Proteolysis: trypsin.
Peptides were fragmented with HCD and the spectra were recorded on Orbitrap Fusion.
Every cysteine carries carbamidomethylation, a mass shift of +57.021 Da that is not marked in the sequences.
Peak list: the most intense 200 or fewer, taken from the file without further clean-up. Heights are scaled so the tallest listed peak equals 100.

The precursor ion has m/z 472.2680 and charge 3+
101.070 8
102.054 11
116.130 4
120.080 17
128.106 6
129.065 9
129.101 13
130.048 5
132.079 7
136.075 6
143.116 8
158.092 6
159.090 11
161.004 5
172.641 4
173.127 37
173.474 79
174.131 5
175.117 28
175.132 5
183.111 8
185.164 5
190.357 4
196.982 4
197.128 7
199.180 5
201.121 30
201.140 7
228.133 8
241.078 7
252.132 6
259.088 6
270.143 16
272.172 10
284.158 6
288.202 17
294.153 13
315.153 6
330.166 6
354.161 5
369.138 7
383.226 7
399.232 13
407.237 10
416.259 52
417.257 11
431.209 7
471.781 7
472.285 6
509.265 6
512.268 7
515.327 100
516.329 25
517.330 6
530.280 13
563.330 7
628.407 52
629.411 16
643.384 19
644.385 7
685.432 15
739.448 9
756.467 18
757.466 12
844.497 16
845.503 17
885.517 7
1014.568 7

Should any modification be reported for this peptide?
No, nothing to report.

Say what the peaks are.
175.117 y_1 +R | 288.202 y_2 +L | 416.259 y_3 +Q | 515.327 y_4 +V | 628.407 y_5 +I | 756.467 y_6 +Q | 885.517 y_7 +E | 1014.568 y_8 +E | 201.121 b_2 +VT | 530.280 b_5 +SLE | 158.092 y_1-NH3 | 399.232 y_3-NH3 | 739.448 y_6-NH3 | 183.111 b_2-H2O | 270.143 b_3-H2O | 383.226 b_4-H2O | 512.268 b_5-H2O | 173.127 a_2 | 228.133 int VQ | 330.166 int SLE | 431.209 int TSLE | 101.070 imm(Q) | 102.054 imm(E) | 174.131 a_2+i | 516.329 y_4+i | 517.330 y_4+2i | 629.411 y_5+i | 757.466 y_6+i

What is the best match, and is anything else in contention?
1. VTSLEEQIVQLR - confident

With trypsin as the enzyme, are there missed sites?
None present.

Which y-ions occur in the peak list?
y1, y2, y3, y4, y5, y6, y7 and y8.

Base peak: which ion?
At m/z 515.327: y_4, corresponding to the last 4 residues (VQLR), charge 1+.

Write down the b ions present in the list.
b2 and b5.